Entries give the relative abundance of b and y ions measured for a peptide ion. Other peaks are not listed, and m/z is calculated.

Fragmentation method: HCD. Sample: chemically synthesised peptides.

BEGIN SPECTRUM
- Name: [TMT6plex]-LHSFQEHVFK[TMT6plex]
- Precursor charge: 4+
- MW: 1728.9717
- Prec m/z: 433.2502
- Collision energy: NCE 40
mz             Intensity %    label
240.660        21             b(2)++
284.176        21             b(3)++
343.254        49             b(1)
357.710        5              b(4)++
370.196        1              b(7)+++
376.276        52             y(1)
380.239        5              y(4)++
421.740        21             b(5)++
480.313        22             b(2)
486.261        10             b(6)++
523.344        100            y(2)
554.790        4              b(7)++
567.345        14             b(3)
622.413        21             y(3)
694.370        3              y(9)++
714.414        11             b(4)
759.471        4              y(4)
842.472        8              b(5)
971.515        9              b(6)
END SPECTRUM

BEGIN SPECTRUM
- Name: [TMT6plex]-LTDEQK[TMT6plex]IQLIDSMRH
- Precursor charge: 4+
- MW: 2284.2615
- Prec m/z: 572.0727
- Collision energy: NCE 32
mz             Intensity %    label
156.077        25             y(1)
265.629        2              y(4)++
312.178        2              y(2)
323.142        4              y(5)++
343.254        3              b(1)
379.684        6              y(6)++
443.218        2              y(3)
444.302        3              b(2)
530.250        17             y(4)
556.798        1              y(9)++
559.329        18             b(3)
587.348        100            b(6)++
643.890        42             b(7)++
645.277        41             y(5)
688.371        12             b(4)
707.919        46             b(8)++
710.738        4              b(14)+++
735.427        5              y(10)++
758.361        28             y(6)
764.461        22             b(9)++
871.445        20             y(7)
999.504        6              y(8)
END SPECTRUM

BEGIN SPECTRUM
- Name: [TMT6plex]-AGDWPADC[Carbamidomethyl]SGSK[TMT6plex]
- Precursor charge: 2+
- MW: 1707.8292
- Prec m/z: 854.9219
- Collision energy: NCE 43
mz             Intensity %    label
301.207        13             b(1)
358.229        9              b(2)
376.276        12             y(1)
463.308        6              y(2)
473.256        100            b(3)
520.329        7              y(3)
607.361        5              y(4)
659.335        8              b(4)
756.388        2              b(5)
767.392        11             y(5)
827.425        1              b(6)
882.419        3              y(6)
942.452        3              b(7)
953.456        2              y(7)
1050.509       6              y(8)
END SPECTRUM

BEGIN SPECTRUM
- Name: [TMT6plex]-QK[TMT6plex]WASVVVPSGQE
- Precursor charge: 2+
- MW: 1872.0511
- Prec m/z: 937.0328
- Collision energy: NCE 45
mz             Intensity %    label
148.060        8              y(1)
276.119        12             y(2)
333.140        8              y(3)
358.229        50             b(1)
420.173        8              y(4)
517.225        33             y(5)
579.855        100            b(6)++
629.390        21             b(7)++
715.487        71             b(2)
901.566        46             b(3)
972.603        58             b(4)
1059.635       75             b(5)
1158.703       29             b(6)
1257.772       12             b(7)
END SPECTRUM

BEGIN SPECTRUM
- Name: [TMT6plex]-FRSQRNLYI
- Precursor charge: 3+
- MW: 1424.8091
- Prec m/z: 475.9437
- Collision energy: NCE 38
mz             Intensity %    label
132.102        100            y(1)
267.173        42             b(2)++
295.165        67             y(2)
310.690        8              b(3)++
374.719        17             b(4)++
377.239        25             b(1)
452.769        25             b(5)++
509.791        17             b(6)++
566.333        17             b(7)++
620.372        8              b(3)
893.484        17             y(7)
END SPECTRUM

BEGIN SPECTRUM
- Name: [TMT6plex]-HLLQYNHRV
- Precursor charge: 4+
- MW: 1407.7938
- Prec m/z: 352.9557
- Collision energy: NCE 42
mz             Intensity %    label
118.086        1              y(1)
184.118        12             b(1)++
206.127        8              y(3)++
240.660        3              b(2)++
274.187        25             y(2)
367.229        100            b(1)
411.246        13             y(3)
480.313        35             b(2)
525.289        9              y(4)
593.397        7              b(3)
688.353        6              y(5)
721.456        1              b(4)
816.411        1              y(6)
END SPECTRUM

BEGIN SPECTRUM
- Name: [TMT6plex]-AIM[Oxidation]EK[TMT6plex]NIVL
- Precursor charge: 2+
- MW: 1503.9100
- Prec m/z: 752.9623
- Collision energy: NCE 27
mz             Intensity %    label
231.170        2              y(2)
301.207        12             b(1)
414.291        10             b(2)
524.317        5              b(5)++
561.327        2              b(3)
581.339        12             b(6)++
637.881        56             b(7)++
687.415        100            b(8)++
690.369        5              b(4)
815.555        5              y(5)
944.598        3              y(6)
1091.633       3              y(7)
END SPECTRUM

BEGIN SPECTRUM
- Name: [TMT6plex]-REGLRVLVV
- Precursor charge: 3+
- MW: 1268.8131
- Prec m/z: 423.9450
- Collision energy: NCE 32
mz             Intensity %    label
118.086        95             y(1)
193.639        32             b(1)++
217.155        32             y(2)
258.161        26             b(2)++
286.671        11             b(3)++
421.264        42             b(5)++
470.798        21             b(6)++
527.340        100            b(7)++
576.874        47             b(8)++
755.514        21             y(7)
884.556        11             y(8)
END SPECTRUM

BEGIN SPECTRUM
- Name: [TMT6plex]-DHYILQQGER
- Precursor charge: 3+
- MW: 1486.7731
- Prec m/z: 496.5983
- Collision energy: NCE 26
mz             Intensity %    label
175.119        7              y(1)
241.632        11             b(2)++
245.124        1              y(4)++
304.162        1              y(2)
323.163        85             b(3)++
345.197        5              b(1)
361.183        19             y(3)
379.705        68             b(4)++
422.238        5              y(7)++
436.247        21             b(5)++
482.256        78             b(2)
489.242        39             y(4)
500.277        14             b(6)++
503.769        3              y(8)++
564.306        4              b(7)++
592.817        1              b(8)++
617.300        66             y(5)
645.319        57             b(3)
657.338        1              b(9)++
730.384        100            y(6)
758.403        22             b(4)
843.468        23             y(7)
871.488        9              b(5)
999.546        2              b(6)
1006.532       2              y(8)
END SPECTRUM

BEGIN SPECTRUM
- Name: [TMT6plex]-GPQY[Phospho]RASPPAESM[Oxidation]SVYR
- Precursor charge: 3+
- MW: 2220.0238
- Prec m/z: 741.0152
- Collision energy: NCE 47
mz             Intensity %    label
175.119        100            y(1)
287.192        45             b(1)
338.182        22             y(2)
384.244        5              b(2)
437.251        27             y(3)
456.221        28             b(5)++
491.739        9              b(6)++
512.303        59             b(3)
524.283        24             y(4)
535.255        20             b(7)++
583.781        8              b(8)++
632.308        7              b(9)++
667.826        36             b(10)++
732.348        16             b(11)++
755.333        16             b(4)
775.864        7              b(12)++
1069.503       4              b(7)
END SPECTRUM